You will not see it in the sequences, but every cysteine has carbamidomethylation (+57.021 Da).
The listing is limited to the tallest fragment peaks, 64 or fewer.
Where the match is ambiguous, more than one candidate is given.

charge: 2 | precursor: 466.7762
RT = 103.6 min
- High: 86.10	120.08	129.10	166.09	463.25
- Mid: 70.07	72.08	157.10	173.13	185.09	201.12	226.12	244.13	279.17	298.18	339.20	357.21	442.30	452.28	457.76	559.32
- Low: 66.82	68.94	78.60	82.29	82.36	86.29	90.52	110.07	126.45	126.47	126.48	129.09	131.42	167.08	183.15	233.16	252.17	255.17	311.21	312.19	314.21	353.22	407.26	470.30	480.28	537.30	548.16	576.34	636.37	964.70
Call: GVSLLPSLF (confidence 99%)
PTMs: none
Chemical formula: C45H73N9O12
Precursor mass error: -0.0 ppm
Matched intensity: 84%
Backbone bonds with an ion: 6 of 8
Protein match: FAS1 domain-containing protein (SMACR_01367, A0A8S8ZUV7)
Residues: 326-334
Fragment ions: 70.07 is imm P, 72.08 is imm V, 86.10 is imm L/I, 120.08 is imm F, 129.10 is a2, 157.10 is b2, 166.09 is y1, 167.08 is internal PS-H2O, 173.13 is internal SL-CO, 185.09 is internal PS, 201.12 is internal SL, 226.12 is b3-H2O, 244.13 is b3, 279.17 is y2, 298.18 is internal LPS, 314.21 is internal SLL, 339.20 is b4-H2O, 357.21 is b4, 442.30 is a5, 452.28 is b5-H2O, 463.25 is y4, 470.30 is b5, 576.34 is y5, 636.37 is b7-H2O

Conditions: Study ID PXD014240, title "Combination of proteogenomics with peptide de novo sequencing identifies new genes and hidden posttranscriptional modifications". Taxon: Sordaria macrospora. Protease: trypsin.